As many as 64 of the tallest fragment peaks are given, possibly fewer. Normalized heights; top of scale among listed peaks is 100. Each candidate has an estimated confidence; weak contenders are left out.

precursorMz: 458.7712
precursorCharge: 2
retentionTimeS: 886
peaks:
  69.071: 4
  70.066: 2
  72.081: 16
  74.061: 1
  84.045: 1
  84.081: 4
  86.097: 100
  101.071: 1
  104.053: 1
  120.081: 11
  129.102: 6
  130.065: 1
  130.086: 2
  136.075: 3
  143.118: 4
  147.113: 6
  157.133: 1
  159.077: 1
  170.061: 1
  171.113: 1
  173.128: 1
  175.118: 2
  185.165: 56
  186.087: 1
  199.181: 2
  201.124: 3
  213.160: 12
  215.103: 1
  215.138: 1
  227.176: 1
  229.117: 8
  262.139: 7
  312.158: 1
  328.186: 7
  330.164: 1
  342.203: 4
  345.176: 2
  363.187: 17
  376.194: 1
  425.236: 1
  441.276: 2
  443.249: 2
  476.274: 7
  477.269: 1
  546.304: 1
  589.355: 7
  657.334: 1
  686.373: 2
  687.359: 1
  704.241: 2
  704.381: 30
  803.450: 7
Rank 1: IVDLLTDK
Reliability: 99%
Modifications: none; Theoretical neutral mass: 915.5277 Da; Precursor error: +0.2 ppm; Share of listed intensity explained: 87%; Backbone bonds with an ion: 7 of 7; Order not shown by the fragments: none
Matched peaks: 147.113 -> y1, 262.139 -> y2, 363.187 -> y3, 476.274 -> y4, 589.355 -> y5, 704.381 -> y6, 803.450 -> y7, 213.160 -> b2, 328.186 -> b3, 129.102 -> y1-H2O, 130.086 -> y1-NH3, 345.176 -> y3-H2O, 686.373 -> y6-H2O, 687.359 -> y6-NH3, 185.165 -> a2, 199.181 -> internal LL-CO, 201.124 -> internal DL-CO, 215.103 -> internal VD, 215.138 -> internal LT, 227.176 -> internal LL, 229.117 -> internal DL, 312.158 -> internal LTD-H2O, 330.164 -> internal LTD, 342.203 -> internal DLL, 443.249 -> internal DLLT, 72.081 -> V immonium, 74.061 -> T immonium, 84.081 -> K-NH3 immonium, 86.097 -> L/I immonium

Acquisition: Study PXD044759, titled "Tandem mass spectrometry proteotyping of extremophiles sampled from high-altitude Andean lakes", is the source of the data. Experimental condition: organism: unclassified Chromatiaceae bacterium; strain: isolate SS13; material: cells. Cleaved with trypsin. The peptides were measured on Q Exactive HF.